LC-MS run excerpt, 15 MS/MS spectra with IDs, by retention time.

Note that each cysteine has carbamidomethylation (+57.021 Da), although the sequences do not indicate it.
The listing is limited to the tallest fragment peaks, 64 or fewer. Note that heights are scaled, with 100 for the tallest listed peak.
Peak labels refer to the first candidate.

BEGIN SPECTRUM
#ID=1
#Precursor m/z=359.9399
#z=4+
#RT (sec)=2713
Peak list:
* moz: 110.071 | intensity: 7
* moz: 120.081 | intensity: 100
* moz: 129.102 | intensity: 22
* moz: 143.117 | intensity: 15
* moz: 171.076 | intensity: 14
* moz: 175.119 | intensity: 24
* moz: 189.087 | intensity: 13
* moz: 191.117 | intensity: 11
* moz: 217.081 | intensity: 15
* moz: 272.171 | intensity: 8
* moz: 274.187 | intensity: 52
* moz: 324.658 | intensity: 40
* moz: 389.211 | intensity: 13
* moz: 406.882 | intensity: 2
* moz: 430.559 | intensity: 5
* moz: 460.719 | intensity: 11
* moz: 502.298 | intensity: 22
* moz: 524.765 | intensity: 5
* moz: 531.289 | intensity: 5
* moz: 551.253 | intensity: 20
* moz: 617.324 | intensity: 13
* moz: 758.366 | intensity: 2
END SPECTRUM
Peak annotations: Imm-F at 120.081 | y1 at 175.119 | b4 at 389.211 | a2 at 191.117 | y7++ at 460.719 | Imm-H at 110.071 | y11+++ at 430.559 | y8++ at 524.765 | y4 at 531.289 | y10+++ at 406.882
Proposed sequence: FAGIKHDHDQLR [secure]

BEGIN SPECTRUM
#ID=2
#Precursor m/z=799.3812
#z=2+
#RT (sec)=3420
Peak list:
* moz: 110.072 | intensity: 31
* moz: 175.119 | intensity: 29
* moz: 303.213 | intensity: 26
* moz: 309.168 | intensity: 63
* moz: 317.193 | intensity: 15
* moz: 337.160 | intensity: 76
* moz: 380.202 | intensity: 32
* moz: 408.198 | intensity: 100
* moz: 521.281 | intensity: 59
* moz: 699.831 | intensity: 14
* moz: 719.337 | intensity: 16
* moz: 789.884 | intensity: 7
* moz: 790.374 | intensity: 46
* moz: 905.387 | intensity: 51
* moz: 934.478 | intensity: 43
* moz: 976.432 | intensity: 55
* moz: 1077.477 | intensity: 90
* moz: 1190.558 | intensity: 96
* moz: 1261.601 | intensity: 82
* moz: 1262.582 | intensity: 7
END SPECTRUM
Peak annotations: b5 at 408.198 | y12 at 1190.558 | y11 at 1077.477 | y13 at 1261.601 | b4 at 337.160 | a4 at 309.168 | b6 at 521.281 | y10 at 976.432 | y9 at 905.387 | p-H2O++ at 790.374 | a5 at 380.202 | Imm-H at 110.072 | y1 at 175.119 | y7 at 719.337 | y3 at 317.193 | y14++ at 699.831
Proposed sequence: AAGHALTAADSAEDAAR [secure]

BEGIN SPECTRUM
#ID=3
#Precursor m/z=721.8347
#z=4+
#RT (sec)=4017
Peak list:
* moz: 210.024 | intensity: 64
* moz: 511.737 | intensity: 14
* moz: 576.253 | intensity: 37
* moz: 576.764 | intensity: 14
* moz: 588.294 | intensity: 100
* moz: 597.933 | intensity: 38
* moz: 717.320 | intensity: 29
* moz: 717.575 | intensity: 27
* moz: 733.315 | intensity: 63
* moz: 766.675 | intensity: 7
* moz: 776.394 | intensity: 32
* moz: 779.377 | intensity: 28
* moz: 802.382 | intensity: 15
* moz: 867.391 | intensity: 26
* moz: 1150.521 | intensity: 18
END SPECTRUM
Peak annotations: y5 at 588.294 | b19+++ at 733.315 | b16+++ at 597.933 | b10++ at 576.253 | p-H2O++++ at 717.320 | p-NH3++++ at 717.575 | y15++ at 867.391 | y10 at 1150.521 | y7 at 802.382 | b9++ at 511.737
Proposed sequence: NDQRKGDHAEPTTHFGYQDVPESQK [probable]

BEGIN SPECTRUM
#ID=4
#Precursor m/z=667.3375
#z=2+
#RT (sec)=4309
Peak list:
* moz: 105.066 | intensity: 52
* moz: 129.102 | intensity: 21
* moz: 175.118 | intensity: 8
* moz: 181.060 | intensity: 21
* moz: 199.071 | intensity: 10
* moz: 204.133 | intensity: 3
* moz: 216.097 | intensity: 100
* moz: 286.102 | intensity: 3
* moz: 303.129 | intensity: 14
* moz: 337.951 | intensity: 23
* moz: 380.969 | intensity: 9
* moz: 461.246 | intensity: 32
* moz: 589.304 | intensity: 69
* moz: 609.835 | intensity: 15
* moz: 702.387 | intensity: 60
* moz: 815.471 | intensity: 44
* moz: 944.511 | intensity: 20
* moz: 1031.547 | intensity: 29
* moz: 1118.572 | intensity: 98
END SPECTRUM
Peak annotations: b2 at 216.097 | y10 at 1118.572 | y5 at 589.304 | y6 at 702.387 | y7 at 815.471 | y4 at 461.246 | y9 at 1031.547 | y8 at 944.511 | b3 at 303.129 | b2-NH3 at 199.071 | y1 at 175.118 | b3-NH3 at 286.102
Proposed sequence: SQSSELIQSAQR [secure]

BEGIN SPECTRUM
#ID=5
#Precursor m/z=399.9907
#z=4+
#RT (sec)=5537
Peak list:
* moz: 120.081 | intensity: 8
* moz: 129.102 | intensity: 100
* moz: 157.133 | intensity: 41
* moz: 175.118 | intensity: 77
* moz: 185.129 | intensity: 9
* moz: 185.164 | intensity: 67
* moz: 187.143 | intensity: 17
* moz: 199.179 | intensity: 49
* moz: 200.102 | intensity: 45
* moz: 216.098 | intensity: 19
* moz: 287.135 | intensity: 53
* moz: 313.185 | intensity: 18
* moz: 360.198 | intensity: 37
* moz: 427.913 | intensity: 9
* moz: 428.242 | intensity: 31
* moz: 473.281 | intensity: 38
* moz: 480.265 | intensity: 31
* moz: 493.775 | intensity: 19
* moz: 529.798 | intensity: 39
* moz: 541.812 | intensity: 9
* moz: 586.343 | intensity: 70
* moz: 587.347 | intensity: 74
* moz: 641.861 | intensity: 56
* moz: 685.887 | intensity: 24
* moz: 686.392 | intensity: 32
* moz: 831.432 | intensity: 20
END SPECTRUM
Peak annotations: y1 at 175.118 | y10++ at 586.343 | y11-NH3++ at 641.861 | a2 at 199.179 | AQ internal at 200.102 | LA-CO internal at 157.133 | y9++ at 529.798 | y4 at 473.281 | y3 at 360.198 | y12++ isotope at 686.392 | y8++ at 480.265 | y12++ at 685.887 | y7 at 831.432 | LAQ internal at 313.185 | LA internal at 185.129
Proposed sequence: ILAQLVKDKDIGQR [secure]

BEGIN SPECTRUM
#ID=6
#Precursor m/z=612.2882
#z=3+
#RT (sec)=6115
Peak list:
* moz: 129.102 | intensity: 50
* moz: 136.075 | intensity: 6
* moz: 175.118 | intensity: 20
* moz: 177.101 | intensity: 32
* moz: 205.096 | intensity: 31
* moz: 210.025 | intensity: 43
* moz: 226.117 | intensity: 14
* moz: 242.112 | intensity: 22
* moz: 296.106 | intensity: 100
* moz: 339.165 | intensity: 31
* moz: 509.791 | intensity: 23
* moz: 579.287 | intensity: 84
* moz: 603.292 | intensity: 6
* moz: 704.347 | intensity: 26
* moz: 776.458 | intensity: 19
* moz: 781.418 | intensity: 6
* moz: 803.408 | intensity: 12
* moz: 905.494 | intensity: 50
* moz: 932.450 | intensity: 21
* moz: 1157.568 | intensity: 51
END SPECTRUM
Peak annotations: a2 at 296.106 | y9++ at 579.287 | y9 at 1157.568 | y5 at 704.347 | SGP internal at 242.112 | y7 at 932.450 | y1 at 175.118 | PQ internal at 226.117 | y6 at 803.408 | Imm-Y at 136.075 | y4 at 603.292
Proposed sequence: CYSGPLPQEVTYHQR [probable]

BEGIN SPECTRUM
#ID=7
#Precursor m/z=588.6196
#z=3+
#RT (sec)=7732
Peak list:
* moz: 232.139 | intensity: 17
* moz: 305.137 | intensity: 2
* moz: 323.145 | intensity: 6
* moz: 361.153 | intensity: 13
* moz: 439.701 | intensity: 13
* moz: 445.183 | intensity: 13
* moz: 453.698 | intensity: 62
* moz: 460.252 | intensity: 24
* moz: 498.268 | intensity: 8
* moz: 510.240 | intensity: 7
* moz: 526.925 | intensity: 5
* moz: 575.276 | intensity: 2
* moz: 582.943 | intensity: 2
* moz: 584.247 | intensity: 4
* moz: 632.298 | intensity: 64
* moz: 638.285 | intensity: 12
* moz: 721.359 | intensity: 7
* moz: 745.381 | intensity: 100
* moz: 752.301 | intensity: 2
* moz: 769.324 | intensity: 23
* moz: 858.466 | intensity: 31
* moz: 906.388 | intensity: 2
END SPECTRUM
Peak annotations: y7 at 745.381 | y6 at 632.298 | b8++ at 453.698 | y8 at 858.466 | y4 at 460.252 | b7 at 769.324 | y2 at 232.139 | b8-NH3++ at 445.183 | b6 at 638.285 | y9++ at 498.268 | b9++ at 510.240 | y13++ at 721.359 | b3 at 323.145 | y14+++ at 526.925 | b3-H2O at 305.137 | p-NH3+++ at 582.943 | y5 at 575.276 | b7-NH3 at 752.301 | b8 at 906.388
Proposed sequence: ANHSEVMHIIGDVEGR [secure]

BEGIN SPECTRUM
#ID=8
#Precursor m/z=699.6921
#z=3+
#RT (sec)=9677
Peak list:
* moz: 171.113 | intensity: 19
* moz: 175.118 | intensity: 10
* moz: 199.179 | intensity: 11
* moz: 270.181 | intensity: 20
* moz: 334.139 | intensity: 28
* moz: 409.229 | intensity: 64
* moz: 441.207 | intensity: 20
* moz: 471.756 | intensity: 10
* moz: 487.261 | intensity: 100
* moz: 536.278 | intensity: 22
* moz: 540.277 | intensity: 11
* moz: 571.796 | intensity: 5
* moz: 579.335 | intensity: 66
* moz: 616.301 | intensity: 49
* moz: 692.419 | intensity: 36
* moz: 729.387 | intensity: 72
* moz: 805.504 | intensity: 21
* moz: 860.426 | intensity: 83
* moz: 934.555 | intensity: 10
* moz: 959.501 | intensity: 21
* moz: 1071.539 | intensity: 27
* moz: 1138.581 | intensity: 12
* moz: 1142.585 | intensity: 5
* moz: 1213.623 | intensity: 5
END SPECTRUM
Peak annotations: y4 at 487.261 | y7 at 860.426 | y6 at 729.387 | y5 at 616.301 | y8 at 959.501 | PSAGQ internal at 441.207 | LG internal at 171.113 | b12 at 1138.581 | a2 at 199.179 | PSAGQV internal at 540.277 | y1 at 175.118
Proposed sequence: ILGGDLEPSAGQVMLEPNTR [probable]

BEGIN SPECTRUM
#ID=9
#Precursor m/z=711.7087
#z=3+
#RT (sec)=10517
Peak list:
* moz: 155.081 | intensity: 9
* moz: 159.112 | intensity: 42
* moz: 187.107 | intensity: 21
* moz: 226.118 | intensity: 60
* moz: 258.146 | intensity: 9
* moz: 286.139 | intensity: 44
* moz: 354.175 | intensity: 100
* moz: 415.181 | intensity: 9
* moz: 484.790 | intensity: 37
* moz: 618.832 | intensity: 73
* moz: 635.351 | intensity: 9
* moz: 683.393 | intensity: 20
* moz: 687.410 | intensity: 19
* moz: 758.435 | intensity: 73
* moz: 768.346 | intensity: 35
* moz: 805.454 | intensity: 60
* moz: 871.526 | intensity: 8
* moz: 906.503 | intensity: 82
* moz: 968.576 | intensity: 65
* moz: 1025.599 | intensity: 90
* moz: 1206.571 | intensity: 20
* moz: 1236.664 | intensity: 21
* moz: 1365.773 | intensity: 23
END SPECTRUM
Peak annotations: PQQ internal at 354.175 | y10 at 1025.599 | y7 at 758.435 | y9 at 968.576 | PQ internal at 226.118 | b3 at 286.139 | y3++ at 159.112 | y9++ at 484.790 | b7 at 768.346 | y14 at 1365.773 | SV internal at 187.107 | y14++ at 683.393 | y6 at 687.410 | b4 at 415.181 | PG internal at 155.081 | a3 at 258.146 | y8 at 871.526
Proposed sequence: DGIEPQQPGSVGPLAQIEAVK [probable]

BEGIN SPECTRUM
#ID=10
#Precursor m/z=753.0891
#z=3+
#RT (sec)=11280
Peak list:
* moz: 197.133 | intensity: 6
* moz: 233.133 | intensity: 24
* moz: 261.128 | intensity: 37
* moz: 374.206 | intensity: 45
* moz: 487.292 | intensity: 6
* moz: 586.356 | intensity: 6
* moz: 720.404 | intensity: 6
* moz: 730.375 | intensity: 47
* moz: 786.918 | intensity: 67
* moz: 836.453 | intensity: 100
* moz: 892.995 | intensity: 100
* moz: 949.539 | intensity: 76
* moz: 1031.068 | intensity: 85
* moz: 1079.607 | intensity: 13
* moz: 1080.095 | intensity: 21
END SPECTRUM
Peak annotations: y15++ at 836.453 | y16++ at 892.995 | y18++ at 1031.068 | y17++ at 949.539 | y14++ at 786.918 | y13++ at 730.375 | PYL internal at 374.206 | PYLL internal at 487.292 | b5 at 586.356
Proposed sequence: VPYLLVIGDREVETQTVAVR [probable]

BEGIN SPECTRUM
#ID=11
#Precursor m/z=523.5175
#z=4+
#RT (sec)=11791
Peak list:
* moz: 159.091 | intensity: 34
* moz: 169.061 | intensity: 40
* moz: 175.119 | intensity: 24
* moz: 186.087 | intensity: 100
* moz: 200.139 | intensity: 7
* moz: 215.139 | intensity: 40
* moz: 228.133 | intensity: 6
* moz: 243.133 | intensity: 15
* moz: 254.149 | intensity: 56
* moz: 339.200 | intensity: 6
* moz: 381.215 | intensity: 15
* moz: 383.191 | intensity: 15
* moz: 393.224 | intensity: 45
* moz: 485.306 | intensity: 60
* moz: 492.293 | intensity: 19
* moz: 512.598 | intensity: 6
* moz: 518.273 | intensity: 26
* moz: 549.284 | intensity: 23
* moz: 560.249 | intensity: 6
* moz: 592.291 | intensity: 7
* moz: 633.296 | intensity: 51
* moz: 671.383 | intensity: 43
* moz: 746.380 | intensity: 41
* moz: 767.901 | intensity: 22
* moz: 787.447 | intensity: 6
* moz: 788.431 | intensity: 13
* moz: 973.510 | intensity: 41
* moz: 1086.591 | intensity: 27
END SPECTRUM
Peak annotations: b2 at 186.087 | y5 at 633.296 | y6 at 746.380 | y9 at 973.510 | LE-CO internal at 215.139 | b2-NH3 at 169.061 | y10 at 1086.591 | y4 at 518.273 | y14++ at 767.901 | LE internal at 243.133 | y3 at 381.215 | NL-CO internal at 200.139 | NL internal at 228.133
Proposed sequence: ANLEEPDHVLGGLLDHFSK [probable]

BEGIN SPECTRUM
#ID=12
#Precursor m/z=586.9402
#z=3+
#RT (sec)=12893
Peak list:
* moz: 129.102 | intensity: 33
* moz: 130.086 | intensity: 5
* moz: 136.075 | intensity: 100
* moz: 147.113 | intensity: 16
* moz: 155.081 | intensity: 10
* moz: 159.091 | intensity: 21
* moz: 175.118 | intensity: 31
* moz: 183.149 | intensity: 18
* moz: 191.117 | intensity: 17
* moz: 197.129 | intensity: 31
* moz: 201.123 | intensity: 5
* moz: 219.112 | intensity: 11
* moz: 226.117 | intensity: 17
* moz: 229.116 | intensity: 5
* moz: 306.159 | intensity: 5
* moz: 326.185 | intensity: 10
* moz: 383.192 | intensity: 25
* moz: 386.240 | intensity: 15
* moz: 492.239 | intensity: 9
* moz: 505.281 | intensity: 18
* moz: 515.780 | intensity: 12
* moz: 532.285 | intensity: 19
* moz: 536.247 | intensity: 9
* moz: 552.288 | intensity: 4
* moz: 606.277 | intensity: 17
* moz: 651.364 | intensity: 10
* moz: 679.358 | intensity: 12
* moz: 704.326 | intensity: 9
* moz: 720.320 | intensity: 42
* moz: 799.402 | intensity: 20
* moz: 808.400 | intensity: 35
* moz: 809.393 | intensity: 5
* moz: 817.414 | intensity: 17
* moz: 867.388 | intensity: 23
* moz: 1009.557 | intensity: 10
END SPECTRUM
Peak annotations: Imm-Y at 136.075 | y5 at 720.320 | y1 at 175.118 | PGID internal at 383.192 | y6 at 867.388 | Imm-W at 159.091 | y4 at 606.277 | a2 at 191.117 | b2 at 219.112 | PG internal at 155.081 | y3 at 492.239 | b5 at 536.247 | ID-CO internal at 201.123 | ID internal at 229.116 | y2 at 306.159
Proposed sequence: FAYPGIDGAFNNWMR [secure]

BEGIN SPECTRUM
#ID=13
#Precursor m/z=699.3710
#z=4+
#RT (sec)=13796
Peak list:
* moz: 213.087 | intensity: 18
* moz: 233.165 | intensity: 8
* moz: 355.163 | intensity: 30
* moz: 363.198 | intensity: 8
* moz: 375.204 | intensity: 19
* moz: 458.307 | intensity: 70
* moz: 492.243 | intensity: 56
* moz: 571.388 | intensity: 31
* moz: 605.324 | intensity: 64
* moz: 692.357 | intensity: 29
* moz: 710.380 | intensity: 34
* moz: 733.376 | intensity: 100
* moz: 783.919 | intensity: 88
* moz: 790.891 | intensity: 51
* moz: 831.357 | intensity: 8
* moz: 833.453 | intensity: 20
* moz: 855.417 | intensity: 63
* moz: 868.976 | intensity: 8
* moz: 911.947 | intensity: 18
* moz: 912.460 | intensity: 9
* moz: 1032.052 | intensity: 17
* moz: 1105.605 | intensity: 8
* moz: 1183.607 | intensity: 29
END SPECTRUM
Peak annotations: b6 at 733.376 | y13++ at 783.919 | y4 at 458.307 | b5 at 605.324 | y12++ at 710.380 | y5 at 571.388 | y14++ at 833.453 | b3 at 375.204 | PD internal at 213.087 | y15++ at 868.976 | y9 at 1105.605 | a2 at 233.165
Proposed sequence: LFNMVQPDLAVFGEKDYQQLAVIR [probable]

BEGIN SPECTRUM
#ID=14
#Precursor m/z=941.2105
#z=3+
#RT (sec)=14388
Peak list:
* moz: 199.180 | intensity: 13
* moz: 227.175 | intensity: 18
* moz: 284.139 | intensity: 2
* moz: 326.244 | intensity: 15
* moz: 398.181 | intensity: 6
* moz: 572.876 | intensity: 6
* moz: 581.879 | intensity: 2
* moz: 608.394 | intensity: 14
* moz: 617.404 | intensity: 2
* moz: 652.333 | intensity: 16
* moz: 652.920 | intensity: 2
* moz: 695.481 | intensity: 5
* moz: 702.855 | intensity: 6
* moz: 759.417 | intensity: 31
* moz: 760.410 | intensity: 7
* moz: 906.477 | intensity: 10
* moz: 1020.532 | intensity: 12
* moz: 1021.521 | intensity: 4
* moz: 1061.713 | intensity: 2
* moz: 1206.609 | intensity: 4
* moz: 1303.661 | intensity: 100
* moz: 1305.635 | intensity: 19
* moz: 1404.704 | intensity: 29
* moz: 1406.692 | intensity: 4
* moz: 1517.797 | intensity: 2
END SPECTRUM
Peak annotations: y11 at 1303.661 | y7 at 759.417 | y12 at 1404.704 | b2 at 227.175 | y11++ at 652.333 | b3 at 326.244 | b12-H2O++ at 608.394 | a2 at 199.180 | y9 at 1020.532 | y8 at 906.477 | b11-H2O++ at 572.876 | y12++ at 702.855 | PWN internal at 398.181 | b6 at 695.481 | y10 at 1206.609 | PW internal at 284.139 | y13 at 1517.797 | b13++ at 652.920 | b10 at 1061.713 | b11++ at 581.879 | b12++ at 617.404
Proposed sequence: LIVIKQPIGVTAAITPWNFPAAMITR [secure]

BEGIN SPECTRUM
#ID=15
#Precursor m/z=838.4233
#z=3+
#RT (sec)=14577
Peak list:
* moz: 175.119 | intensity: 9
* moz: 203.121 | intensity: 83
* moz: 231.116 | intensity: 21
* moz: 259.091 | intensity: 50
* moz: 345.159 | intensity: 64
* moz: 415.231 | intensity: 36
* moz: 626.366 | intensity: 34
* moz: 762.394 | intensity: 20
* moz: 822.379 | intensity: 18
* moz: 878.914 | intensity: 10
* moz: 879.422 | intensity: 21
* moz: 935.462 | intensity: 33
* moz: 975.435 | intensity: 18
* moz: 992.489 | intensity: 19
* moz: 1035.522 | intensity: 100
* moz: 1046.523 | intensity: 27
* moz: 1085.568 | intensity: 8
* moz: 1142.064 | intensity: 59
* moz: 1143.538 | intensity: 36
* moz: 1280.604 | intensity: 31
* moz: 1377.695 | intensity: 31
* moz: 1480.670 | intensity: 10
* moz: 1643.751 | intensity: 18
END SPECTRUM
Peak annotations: y18++ at 1035.522 | a2 at 203.121 | b3 at 345.159 | y20++ at 1142.064 | y10 at 1143.538 | y16++ at 935.462 | y11 at 1280.604 | b2 at 231.116 | y15++ isotope at 879.422 | y14++ at 822.379 | y14 at 1643.751 | y15++ at 878.914 | y13 at 1480.670 | y1 at 175.119
Proposed sequence: VMNVSLILYAEHEFNASTFTAR [probable]

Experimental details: Sample species: Pseudomonas putida KT2440. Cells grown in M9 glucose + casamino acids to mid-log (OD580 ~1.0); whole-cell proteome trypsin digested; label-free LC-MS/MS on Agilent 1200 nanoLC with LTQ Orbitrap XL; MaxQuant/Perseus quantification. Sample conditions: strain: PaW85 (KT2440 isogenic); material: whole cells; genotype: rluA deletion; medium: M9 glucose + casamino acids; time: mid-log phase. Protein cleavage by trypsin. The peptides were measured on LTQ Orbitrap XL.